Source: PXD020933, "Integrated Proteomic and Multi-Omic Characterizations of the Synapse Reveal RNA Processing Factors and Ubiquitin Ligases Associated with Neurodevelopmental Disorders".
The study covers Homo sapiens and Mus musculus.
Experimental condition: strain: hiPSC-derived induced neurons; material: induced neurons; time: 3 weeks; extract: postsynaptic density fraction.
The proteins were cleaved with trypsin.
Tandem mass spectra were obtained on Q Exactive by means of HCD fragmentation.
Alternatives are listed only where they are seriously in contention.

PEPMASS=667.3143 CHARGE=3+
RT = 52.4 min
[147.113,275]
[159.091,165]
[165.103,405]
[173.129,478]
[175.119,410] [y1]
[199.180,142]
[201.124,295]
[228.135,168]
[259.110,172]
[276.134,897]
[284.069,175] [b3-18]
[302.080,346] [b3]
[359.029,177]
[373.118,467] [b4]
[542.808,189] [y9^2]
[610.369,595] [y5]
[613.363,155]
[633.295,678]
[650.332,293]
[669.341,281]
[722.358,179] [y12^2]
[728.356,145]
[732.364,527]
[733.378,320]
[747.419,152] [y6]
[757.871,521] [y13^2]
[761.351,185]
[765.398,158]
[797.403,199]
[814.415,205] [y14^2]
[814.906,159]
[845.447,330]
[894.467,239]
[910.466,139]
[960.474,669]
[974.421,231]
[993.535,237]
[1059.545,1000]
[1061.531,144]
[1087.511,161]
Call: C(pyrocam)SAALADEDHSLHPPLQR
Conf.: possible, 40%
Other possibilities: none
Precursor neutral mass: 1998.921 Da